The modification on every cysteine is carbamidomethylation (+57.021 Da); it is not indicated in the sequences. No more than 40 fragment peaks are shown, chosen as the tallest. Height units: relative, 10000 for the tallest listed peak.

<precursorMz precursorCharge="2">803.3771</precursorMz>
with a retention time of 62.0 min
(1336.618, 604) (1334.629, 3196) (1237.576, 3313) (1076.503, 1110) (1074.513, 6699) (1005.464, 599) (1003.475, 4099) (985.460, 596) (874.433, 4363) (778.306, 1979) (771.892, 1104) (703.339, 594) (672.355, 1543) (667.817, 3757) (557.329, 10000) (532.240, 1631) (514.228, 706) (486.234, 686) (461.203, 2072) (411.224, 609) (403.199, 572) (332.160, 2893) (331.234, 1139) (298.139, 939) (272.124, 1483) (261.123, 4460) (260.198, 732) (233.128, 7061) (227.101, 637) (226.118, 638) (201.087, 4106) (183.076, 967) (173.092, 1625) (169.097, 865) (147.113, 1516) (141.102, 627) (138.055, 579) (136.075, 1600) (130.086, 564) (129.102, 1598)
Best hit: EAAPYAEAMDPEALK (near certain, 99%)
Modified residues: none | Molecular formula: C70H108N16O25S | Precursor mass error: +0.3 ppm | Matched intensity: 91% | Bonds covered: 11 of 14 | Precursor neutral mass: 1604.740 Da | Order not shown by the fragments: E1-A2, A8-M9, P11-E12
Labelled peaks:
| m/z | ion |
|---|---|
| 147.113 | y1 |
| 260.198 | y2 |
| 331.234 | y3 |
| 557.329 | y5 |
| 672.355 | y6 |
| 874.433 | y8 |
| 1003.475 | y9 |
| 1074.513 | y10 |
| 1237.576 | y11 |
| 1334.629 | y12 |
| 667.817 | y12 2+ |
| 703.339 | y13 2+ |
| 201.087 | b2 |
| 272.124 | b3 |
| 532.240 | b5 |
| 129.102 | y1-H2O |
| 130.086 | y1-NH3 |
| 985.460 | y9-H2O |
| 183.076 | b2-H2O |
| 514.228 | b5-H2O |
| 173.092 | a2 |
| 141.102 | internal AP-CO |
| 169.097 | internal AP |
| 227.101 | internal PE |
| 233.128 | internal PY-CO |
| 261.123 | internal PY |
| 298.139 | internal PEA |
| 332.160 | internal APY |
| 403.199 | internal AAPY |
| 411.224 | internal PEAL |
| 461.203 | internal PYAE |
| 136.075 | imm. Y |

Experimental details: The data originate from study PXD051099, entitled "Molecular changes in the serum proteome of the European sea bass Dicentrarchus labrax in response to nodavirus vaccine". Source organism: Dicentrarchus labrax. Recorded for this sample: material: blood serum. The peptides come from proteins digested with trypsin. The peptides were measured on Orbitrap Exploris 480.